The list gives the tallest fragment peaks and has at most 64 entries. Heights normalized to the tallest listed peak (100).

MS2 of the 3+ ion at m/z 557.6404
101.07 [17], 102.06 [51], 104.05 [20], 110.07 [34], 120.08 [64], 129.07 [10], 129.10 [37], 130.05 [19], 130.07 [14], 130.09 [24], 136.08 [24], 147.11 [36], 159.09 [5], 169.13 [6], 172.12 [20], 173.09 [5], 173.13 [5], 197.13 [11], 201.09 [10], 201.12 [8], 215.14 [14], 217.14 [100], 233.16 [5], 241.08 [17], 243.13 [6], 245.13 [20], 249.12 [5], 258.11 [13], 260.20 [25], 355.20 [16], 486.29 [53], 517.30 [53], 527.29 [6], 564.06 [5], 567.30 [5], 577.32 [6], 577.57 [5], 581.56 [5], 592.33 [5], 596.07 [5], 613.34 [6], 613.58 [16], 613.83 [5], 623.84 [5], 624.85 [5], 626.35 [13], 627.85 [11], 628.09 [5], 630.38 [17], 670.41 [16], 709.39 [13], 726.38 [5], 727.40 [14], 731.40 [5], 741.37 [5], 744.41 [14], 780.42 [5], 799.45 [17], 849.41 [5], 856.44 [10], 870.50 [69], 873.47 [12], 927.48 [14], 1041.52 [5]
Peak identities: y1 (147.11); y2 (260.20); y5 (517.30); y6 (630.38); y8 (873.47); b2 (197.13); b6 (626.35); b7 (727.40); b9 (927.48); b10 (1041.52); y1-H2O (129.10); y1-NH3 (130.09); y8-NH3 (856.44); b7-H2O (709.39); b8-H2O (780.42); a2 (169.13); GAE internal (258.11); imm. Q (101.07); imm. E (102.06)
Putative peptide: VPSLTQTAENIGAELK (confidence 99%)
Modifications: none
Molecular formula: C72H123N19O26
Matched intensity: 35%
Backbone bonds with an ion: 9 of 15
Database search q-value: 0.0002
Protein match: Proton-coupled zinc antiporter SLC30A9, mitochondrial (Slc30a9, B2RU82)
Protein positions: 84-99
Taxon: Mus musculus
Order not fixed by the main ion series: V1-P2, S3-Q6, G12-E14

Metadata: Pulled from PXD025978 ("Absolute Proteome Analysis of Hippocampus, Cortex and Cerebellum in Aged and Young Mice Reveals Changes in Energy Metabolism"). The sample was taken from Mus musculus. Recorded for this sample: strain: C57BL/10J; extract: SDS lysate, MED FASP LysC and trypsin digest. Protease: trypsin. The instrument in this experiment was Q Exactive HF; ions were fragmented by HCD.